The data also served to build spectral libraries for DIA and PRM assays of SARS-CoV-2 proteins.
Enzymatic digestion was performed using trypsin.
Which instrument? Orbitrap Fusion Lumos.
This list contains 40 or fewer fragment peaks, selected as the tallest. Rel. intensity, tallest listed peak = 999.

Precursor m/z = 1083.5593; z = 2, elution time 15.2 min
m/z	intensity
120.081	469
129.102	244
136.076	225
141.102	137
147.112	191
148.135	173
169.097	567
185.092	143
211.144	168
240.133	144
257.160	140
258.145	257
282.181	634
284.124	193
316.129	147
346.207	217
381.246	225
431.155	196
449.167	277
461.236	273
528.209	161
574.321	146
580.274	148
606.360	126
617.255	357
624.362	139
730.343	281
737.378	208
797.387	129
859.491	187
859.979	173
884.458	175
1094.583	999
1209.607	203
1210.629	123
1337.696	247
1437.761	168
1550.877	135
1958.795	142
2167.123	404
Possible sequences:
1. EGFDPAIVKDPLFYLDAQK - confident, 99%
Modified residues: none
Elemental formula: C102H152N22O30
Calculated mass: 2165.1045 Da
Precursor error: -0.2 ppm
Share of listed intensity explained: 78%
Assigned peaks: Imm-F = 120.081, y1-H2O = 129.102, Imm-Y = 136.076, internal PA-CO = 141.102, y1 = 147.112, internal PA = 169.097, internal PL = 211.144, y2-H2O = 257.160, y2-NH3 = 258.145, internal PAI = 282.181, internal DPA = 284.124, b3-H2O = 316.129, y3 = 346.207, internal PAIV = 381.246, b4-H2O = 431.155, b4 = 449.167, y4 = 461.236, b5-H2O = 528.209, y5 = 574.321, b6 = 617.255, b7 = 730.343, y6 = 737.378, y15^2 = 859.491, y7 = 884.458, y9 = 1094.583, y10 = 1209.607, y11 = 1337.696